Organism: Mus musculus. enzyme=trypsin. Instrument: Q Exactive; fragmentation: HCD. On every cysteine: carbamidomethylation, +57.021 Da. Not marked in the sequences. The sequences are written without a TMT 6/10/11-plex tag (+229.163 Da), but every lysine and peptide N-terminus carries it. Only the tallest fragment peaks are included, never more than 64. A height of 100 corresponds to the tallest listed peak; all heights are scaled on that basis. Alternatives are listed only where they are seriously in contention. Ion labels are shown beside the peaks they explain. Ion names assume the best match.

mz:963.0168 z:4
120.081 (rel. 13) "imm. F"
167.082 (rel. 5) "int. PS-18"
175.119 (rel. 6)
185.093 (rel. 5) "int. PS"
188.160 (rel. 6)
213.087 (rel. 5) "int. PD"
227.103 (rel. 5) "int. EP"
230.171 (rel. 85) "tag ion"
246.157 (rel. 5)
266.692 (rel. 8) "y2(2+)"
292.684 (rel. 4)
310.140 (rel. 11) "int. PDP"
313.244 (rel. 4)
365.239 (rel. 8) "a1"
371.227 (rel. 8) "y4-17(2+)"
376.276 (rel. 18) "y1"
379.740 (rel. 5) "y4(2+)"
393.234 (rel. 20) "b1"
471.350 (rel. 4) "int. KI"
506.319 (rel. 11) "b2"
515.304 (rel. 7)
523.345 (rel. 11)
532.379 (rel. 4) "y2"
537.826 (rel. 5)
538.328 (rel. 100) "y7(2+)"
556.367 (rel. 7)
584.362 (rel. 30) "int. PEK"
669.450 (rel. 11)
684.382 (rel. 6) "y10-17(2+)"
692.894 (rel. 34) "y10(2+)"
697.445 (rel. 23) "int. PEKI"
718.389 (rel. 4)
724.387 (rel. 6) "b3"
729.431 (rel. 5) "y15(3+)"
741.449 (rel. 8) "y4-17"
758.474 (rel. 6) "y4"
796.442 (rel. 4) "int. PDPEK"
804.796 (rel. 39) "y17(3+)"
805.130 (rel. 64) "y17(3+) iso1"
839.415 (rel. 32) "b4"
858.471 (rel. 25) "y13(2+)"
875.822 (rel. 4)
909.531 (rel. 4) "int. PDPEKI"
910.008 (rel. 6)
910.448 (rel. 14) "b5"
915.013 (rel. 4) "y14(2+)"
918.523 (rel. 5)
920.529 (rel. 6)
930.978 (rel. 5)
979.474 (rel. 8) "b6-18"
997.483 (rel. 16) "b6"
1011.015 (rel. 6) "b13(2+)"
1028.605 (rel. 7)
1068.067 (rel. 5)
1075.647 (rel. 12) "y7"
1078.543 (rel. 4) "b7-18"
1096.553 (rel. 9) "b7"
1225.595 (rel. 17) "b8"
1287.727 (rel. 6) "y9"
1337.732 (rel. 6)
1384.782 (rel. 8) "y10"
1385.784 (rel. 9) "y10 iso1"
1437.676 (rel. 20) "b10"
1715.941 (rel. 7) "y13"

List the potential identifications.
YLW(diox)DASVEPDPEKIPSFPPDLGFPERK (prob. 90%)